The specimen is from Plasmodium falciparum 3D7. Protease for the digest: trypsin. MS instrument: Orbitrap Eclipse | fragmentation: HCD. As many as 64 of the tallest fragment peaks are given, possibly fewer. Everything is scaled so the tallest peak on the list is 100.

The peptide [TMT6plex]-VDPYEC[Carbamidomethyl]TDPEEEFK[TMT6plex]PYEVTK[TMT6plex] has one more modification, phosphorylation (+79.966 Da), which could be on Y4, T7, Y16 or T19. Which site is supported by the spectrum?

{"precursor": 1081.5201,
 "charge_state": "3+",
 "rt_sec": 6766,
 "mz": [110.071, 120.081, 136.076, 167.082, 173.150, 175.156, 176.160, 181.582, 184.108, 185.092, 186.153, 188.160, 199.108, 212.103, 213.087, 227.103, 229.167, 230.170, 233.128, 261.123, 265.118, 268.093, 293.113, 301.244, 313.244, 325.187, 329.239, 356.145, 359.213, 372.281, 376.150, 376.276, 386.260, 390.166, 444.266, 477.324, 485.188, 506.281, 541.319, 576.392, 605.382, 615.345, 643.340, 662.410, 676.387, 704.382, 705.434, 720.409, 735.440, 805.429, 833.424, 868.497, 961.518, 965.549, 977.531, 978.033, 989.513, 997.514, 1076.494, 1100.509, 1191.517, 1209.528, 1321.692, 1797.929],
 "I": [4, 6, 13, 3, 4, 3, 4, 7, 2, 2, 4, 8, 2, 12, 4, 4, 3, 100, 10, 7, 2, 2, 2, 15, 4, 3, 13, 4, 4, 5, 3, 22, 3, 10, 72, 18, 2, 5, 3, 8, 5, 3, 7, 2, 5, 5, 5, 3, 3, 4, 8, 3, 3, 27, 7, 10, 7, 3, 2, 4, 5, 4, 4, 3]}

A modification at T7 accounts for b4 at 704.382 and b5 at 833.424, whereas one at Y4 does not. Looking at y5 at 868.497, y6 at 965.549 and y12^2+ at 977.531, the match is with T7, not with Y16. y2 at 477.324, y3 at 576.392 and y6 at 965.549: consistent with T7, not with T19. [TMT6plex]-VDPYEC[Carbamidomethyl]T[Phospho]DPEEEFK[TMT6plex]PYEVTK[TMT6plex], with T7 as the site.

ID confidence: 99%
Labelled peaks: y1 = 376.276 | y2 = 477.324 | y3 = 576.392 | y4 = 705.434 | y5 = 868.497 | y6 = 965.549 | y8^2+ = 735.440 | y12^2+ = 977.531 | b1 = 329.239 | b2 = 444.266 | b3 = 541.319 | b4 = 704.382 | b5 = 833.424 | b7-H3PO4 = 1076.494 | b8-H3PO4 = 1191.517 | a1 = 301.244 | a4 = 676.387 | a5 = 805.429 | int. DP-CO = 185.092 | int. PE-CO = 199.108 | int. DP = 213.087 | int. PE = 227.103 | int. PY-CO = 233.128 | int. PY = 261.123 | int. YE-CO = 265.118 | int. YE = 293.113 | int. PEE = 356.145 | int. DPY = 376.150 | int. PYE = 390.166 | int. PEEE = 485.188 | int. PEEEFK[TMT6plex] = 989.513 | F immonium = 120.081 | Y immonium = 136.076 | whole tag = 230.170 | y12^2+ iso1 = 978.033